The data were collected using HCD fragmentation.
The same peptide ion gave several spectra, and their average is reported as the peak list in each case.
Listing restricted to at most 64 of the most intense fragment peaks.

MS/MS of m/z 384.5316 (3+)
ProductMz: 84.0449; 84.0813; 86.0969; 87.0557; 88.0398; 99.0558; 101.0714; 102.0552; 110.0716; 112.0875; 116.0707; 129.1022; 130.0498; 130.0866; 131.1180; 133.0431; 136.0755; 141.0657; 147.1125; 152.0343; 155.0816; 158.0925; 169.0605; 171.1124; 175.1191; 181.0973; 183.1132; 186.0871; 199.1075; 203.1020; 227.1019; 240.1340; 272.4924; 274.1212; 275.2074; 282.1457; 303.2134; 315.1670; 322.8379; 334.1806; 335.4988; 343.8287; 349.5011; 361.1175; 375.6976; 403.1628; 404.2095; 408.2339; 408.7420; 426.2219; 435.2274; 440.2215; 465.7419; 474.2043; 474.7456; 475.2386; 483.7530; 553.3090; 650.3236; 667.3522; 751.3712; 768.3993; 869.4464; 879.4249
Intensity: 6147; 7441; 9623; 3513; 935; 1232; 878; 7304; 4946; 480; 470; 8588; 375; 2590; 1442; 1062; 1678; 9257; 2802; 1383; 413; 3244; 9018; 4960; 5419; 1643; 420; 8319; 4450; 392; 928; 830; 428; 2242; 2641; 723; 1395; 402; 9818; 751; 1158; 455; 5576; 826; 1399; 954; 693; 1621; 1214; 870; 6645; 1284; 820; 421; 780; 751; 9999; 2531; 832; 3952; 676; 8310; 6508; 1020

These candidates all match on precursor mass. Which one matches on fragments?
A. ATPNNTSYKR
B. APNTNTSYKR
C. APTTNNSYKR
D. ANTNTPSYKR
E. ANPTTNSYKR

Choice E (ANPTTNSYKR). Series b and y, matched ions: 4 for A, 6 for B, 5 for C, 5 for D and 10 for E.

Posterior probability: 99%
Ions assigned: y8^2 (483.75), y8^3 (322.84), b2-17 (169.06), b2 (186.09), y6 (768.40), imm K-17 (84.08), y7^2 (435.23), y7 (869.45), y1 (175.12), y5 (667.35), imm N (87.06), a2 (158.09), y4 (553.31), imm Y (136.08), y6-18^2 (375.70), y2 (303.21), y7-18^2 (426.22), y5-17 (650.32), y8-18^2 (474.75), y8-17^2 (475.24), y5^2 (334.18), y6-17 (751.37), imm R-17 (112.09)